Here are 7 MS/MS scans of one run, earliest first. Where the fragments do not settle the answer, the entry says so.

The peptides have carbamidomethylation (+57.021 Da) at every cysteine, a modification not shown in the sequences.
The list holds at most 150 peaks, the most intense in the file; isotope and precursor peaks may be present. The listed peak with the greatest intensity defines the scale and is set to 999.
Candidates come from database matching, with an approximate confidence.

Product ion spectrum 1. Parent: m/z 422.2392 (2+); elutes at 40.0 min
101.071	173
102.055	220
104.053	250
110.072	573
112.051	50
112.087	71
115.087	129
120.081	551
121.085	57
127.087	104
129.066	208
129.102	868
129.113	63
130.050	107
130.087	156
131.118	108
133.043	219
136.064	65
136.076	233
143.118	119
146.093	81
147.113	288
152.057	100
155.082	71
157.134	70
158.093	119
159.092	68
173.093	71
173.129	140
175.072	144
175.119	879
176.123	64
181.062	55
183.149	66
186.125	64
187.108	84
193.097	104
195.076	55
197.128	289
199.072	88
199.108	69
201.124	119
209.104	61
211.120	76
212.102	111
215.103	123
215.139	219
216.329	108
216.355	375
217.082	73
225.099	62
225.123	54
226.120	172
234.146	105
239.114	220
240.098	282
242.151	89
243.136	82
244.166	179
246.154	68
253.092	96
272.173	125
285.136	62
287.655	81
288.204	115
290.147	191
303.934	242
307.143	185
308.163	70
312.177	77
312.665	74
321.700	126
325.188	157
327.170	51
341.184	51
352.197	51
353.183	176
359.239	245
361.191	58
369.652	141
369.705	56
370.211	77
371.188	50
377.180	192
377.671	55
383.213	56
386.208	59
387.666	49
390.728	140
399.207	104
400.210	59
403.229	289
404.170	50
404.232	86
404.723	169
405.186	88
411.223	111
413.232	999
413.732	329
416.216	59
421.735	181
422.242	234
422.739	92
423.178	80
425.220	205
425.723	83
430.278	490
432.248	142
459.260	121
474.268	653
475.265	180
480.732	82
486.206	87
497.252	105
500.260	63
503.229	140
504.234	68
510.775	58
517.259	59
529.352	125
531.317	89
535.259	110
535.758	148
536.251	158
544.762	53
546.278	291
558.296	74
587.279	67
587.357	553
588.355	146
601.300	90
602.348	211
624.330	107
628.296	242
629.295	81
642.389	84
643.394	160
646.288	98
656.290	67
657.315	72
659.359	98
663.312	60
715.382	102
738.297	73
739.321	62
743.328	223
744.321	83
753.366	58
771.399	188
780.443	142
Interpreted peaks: none made
Call: unidentified

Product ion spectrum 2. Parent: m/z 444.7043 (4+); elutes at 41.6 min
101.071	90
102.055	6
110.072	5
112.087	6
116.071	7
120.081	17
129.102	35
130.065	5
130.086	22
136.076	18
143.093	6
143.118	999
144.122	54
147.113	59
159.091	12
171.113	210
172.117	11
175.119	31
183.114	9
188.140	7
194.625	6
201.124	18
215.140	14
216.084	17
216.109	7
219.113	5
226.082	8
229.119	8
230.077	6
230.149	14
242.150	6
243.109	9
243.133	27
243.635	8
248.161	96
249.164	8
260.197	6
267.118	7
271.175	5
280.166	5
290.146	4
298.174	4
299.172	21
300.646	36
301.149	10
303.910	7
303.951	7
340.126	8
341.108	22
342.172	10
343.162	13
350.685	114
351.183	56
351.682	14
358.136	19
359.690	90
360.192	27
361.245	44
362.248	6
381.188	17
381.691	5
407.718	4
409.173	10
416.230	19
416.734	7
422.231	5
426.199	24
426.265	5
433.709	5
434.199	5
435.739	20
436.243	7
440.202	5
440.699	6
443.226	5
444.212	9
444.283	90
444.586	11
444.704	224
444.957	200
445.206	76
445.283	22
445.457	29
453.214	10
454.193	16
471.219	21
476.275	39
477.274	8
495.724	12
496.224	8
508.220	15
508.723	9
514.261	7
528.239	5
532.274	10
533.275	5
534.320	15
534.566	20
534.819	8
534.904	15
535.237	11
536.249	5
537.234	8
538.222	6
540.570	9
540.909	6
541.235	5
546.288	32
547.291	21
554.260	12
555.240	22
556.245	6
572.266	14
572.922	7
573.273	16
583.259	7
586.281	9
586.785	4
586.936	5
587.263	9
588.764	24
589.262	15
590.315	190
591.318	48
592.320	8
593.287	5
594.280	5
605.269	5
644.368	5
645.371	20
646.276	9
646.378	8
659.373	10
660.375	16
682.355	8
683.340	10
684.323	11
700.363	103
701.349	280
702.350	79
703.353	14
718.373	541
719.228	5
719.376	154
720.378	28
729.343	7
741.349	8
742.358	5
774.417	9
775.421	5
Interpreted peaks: none made
Call: not identified
Some peaks fit a peptide that may have been co-isolated: GIQNDLTK, 2+, precursor 444.74. Ions: y(1) 147.113, b(2) 171.113, y(2) 248.161, b(3) 299.172, y(3) 361.245, b(5) 528.239, y(5) 590.315, y(6) 718.373

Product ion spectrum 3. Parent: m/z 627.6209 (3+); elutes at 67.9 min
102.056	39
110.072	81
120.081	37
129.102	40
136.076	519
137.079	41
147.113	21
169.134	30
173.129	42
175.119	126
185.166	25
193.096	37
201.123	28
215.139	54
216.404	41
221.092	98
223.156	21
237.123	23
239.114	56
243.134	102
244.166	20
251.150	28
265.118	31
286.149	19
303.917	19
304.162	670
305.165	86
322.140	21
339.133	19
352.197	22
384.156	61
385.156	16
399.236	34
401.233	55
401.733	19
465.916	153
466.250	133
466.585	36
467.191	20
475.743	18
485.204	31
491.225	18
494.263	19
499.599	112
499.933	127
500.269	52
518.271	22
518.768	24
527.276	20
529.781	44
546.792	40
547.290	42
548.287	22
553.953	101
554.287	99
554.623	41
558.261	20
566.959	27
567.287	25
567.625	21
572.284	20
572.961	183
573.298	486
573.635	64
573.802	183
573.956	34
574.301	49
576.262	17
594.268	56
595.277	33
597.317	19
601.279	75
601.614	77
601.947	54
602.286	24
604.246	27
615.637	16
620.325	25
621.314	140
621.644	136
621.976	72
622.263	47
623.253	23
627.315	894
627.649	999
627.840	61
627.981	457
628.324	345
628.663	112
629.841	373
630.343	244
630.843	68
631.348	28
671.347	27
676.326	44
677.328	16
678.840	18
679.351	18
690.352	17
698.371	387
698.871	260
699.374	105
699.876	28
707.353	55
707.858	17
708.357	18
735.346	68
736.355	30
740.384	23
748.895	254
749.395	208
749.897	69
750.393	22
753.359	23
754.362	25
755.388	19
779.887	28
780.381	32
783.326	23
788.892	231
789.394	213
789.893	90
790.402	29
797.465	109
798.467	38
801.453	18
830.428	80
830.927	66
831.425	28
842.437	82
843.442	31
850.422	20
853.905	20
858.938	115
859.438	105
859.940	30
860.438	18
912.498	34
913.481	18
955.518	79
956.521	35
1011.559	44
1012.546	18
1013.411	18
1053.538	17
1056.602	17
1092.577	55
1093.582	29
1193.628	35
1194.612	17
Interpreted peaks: none made
Call: no reliable match
Some peaks fit a peptide that may have been co-isolated: YGYTHLSAGELLRDER, 3+, precursor 627.32. Ions: y(1) 175.119, b(2) 221.092, y(2) 304.162, b(3) 384.156, b(4) 485.204, b(5) 622.263, b(6) 735.346, y(6) 801.453

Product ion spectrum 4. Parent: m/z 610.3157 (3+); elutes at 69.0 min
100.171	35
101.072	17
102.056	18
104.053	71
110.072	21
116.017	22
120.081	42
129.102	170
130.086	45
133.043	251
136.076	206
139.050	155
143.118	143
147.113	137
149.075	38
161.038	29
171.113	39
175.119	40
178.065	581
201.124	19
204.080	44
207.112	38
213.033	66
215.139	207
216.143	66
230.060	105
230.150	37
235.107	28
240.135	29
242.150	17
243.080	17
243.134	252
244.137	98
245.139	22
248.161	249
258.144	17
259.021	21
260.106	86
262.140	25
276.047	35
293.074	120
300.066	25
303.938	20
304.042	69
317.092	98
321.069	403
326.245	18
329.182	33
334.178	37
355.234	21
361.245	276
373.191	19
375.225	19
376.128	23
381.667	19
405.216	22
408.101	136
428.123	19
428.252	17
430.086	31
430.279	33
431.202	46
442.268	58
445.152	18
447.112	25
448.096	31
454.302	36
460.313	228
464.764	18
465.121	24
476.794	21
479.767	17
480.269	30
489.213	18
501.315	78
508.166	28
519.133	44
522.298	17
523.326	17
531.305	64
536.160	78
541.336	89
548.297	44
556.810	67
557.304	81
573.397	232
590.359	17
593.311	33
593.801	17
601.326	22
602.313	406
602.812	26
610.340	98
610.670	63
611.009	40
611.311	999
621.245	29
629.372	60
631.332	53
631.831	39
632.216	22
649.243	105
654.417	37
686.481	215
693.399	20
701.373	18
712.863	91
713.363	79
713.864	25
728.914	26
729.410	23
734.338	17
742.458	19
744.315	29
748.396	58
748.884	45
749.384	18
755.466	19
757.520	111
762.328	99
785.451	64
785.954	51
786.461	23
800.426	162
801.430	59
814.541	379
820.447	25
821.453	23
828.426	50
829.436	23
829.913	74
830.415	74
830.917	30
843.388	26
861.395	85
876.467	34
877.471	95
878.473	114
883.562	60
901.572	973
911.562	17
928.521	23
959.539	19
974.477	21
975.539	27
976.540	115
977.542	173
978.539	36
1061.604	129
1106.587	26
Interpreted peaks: none made
Call: unidentified

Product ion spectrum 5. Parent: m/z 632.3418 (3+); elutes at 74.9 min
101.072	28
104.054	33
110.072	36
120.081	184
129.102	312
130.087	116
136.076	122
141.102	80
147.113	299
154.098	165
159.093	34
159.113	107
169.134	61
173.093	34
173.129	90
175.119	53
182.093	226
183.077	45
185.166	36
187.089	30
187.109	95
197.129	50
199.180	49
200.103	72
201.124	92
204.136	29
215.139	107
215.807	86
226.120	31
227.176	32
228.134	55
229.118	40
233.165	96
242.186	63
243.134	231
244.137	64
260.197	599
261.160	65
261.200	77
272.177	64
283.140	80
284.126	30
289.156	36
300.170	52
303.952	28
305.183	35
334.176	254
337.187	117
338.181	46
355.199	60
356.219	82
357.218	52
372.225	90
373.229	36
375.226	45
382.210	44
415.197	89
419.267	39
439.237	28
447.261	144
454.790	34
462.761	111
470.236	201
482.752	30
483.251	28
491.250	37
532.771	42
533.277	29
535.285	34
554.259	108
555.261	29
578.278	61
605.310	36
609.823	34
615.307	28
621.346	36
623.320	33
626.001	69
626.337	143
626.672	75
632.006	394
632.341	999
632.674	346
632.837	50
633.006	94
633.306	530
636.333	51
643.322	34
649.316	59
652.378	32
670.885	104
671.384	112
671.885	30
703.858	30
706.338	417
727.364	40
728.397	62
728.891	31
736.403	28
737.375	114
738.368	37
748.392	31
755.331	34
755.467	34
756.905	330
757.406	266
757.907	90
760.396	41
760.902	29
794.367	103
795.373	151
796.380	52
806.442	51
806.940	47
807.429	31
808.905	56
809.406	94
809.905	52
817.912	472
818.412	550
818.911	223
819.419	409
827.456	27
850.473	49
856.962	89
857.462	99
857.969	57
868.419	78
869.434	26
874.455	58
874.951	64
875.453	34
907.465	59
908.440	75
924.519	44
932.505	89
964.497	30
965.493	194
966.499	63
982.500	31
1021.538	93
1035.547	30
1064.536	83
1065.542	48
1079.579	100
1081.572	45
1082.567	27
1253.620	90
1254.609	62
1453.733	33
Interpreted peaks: none made
Call: not identified
Some peaks fit a peptide that may have been co-isolated: SVFILGASGETGK, 2+, precursor 633.34. Ions: y(1) 147.113, b(2) 187.109, y(2) 204.136, y(3) 305.183, b(3) 334.176, b(4) 447.261, y(5) 491.250, y(6) 578.278, y(7) 649.316, y(8) 706.338, y(9) 819.419, y(10) 932.505, y(11) 1079.579

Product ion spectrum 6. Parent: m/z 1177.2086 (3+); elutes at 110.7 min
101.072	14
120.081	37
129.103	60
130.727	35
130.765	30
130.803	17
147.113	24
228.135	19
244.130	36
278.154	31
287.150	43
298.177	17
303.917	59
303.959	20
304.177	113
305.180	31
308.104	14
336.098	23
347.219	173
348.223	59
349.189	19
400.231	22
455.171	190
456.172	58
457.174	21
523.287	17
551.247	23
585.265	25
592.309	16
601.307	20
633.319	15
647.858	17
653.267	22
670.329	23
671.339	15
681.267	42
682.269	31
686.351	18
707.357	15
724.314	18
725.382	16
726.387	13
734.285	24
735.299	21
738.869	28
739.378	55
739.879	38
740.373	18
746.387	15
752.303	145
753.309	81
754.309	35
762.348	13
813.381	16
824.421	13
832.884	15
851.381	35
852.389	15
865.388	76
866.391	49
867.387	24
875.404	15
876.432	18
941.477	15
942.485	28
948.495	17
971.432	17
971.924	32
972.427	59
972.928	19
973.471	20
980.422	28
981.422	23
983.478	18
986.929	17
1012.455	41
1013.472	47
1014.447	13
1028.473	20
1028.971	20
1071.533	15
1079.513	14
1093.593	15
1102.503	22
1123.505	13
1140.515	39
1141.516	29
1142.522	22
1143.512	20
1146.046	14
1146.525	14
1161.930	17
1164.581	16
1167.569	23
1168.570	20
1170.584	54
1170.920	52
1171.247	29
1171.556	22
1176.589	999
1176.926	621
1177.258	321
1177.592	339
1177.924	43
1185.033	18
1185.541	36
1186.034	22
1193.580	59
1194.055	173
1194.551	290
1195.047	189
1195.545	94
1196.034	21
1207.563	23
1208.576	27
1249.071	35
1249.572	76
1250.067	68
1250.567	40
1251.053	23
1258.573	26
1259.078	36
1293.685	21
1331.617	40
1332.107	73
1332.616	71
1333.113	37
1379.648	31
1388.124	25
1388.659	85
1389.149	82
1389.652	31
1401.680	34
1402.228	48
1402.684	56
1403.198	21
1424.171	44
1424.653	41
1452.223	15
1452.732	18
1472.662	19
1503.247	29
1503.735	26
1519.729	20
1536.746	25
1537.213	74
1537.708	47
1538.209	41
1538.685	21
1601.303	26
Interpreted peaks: none made
Call: no peptide assigned

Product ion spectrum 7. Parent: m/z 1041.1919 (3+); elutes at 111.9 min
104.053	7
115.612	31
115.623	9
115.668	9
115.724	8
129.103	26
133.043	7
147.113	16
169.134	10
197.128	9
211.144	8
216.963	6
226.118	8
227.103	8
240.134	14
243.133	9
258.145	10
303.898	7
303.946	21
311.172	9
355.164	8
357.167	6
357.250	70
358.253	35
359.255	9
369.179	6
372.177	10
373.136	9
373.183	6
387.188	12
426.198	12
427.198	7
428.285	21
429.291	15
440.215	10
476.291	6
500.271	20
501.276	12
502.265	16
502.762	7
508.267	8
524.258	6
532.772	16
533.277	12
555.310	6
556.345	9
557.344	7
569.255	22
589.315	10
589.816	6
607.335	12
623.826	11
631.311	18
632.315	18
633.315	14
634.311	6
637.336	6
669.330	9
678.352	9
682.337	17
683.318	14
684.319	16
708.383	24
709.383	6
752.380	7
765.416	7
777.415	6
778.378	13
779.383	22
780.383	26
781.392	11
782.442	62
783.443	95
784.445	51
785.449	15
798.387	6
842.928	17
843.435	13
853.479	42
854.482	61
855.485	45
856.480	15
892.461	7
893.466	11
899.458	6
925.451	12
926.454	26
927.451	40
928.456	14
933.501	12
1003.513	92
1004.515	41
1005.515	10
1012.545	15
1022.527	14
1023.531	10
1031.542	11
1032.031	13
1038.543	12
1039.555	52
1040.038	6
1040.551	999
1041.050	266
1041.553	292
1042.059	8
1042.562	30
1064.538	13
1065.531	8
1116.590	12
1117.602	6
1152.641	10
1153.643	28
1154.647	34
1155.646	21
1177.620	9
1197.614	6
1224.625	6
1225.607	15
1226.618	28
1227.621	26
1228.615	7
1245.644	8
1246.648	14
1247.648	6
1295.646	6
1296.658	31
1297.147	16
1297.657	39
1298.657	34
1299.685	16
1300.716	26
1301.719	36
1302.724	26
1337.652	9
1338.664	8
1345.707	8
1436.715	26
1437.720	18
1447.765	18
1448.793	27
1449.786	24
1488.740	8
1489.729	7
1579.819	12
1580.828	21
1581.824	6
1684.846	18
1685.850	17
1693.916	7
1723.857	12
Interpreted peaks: none made
Call: no peptide assigned

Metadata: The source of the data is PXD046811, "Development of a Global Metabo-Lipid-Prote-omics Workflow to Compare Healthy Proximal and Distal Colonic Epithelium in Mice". Sample source (organism): Mus musculus. Proximal and distal colonic epithelium of healthy wild-type mice were compared using a combined metabolomics, lipidomics and proteomics workflow. Each colon region was sampled from four mice in three biopsies each. The proteomics data are label-free. MTBE/MeOH/NH4Cl extraction; protein pellet lysed in urea, reduced, alkylated, trypsin digested, C18 desalted; nanoLC Q Exactive HF-X, DDA, positive mode. Digest: trypsin. The instrument was Q Exactive HF-X, and the fragmentation method was HCD.